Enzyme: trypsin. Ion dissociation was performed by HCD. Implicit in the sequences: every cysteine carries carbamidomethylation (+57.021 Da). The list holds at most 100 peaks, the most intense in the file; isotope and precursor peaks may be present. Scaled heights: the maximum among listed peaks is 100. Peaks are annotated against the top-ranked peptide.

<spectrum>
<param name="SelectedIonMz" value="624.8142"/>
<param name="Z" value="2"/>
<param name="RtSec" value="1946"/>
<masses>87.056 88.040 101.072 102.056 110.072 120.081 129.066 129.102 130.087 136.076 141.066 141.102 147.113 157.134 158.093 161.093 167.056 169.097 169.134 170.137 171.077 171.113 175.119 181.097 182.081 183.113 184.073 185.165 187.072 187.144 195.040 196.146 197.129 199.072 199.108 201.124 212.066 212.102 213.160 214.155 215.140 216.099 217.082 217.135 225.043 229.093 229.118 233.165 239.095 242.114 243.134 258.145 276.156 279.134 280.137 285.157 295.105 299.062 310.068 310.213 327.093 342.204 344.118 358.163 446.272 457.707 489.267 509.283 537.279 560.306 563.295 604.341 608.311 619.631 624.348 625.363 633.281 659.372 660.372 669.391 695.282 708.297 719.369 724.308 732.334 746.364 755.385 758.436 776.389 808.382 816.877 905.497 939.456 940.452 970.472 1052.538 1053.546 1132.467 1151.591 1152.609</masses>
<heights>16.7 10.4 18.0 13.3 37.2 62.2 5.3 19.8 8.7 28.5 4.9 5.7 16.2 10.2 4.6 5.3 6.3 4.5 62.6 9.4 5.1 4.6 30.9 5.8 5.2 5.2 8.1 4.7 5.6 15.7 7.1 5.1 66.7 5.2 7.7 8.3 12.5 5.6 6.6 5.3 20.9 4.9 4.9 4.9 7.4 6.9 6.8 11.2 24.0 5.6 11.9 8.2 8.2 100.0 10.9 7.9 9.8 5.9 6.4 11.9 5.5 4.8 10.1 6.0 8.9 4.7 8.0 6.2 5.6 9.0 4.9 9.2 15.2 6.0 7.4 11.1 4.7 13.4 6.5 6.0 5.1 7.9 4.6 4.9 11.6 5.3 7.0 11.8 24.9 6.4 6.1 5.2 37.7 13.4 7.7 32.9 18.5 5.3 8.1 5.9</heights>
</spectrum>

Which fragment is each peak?
m/z 147.11: y1 +K
m/z 276.16: y2 +E
m/z 489.27: y4 +NV
m/z 560.31: y5 +A
m/z 659.37: y6 +V
m/z 758.44: y7 +V
m/z 905.50: y8 +F
m/z 229.09: b2 +NN
m/z 344.12: b3 +D
m/z 129.10: y1-H2O
m/z 130.09: y1-NH3
m/z 258.15: y2-H2O
m/z 212.07: b2-NH3
m/z 327.09: b3-NH3
m/z 87.06: a1
m/z 88.04: imm. D
m/z 102.06: imm. E
m/z 120.08: imm. F
m/z 660.37: y6 isotope

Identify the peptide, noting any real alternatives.
1) NNDFVVANVEK | high

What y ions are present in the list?
y1, y2, y4, y5, y6, y7 and y8.

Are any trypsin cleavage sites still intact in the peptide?
Missed sites: 0.

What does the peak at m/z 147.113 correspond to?
m/z 147.113 = y1; the last residue (K), charge 1+.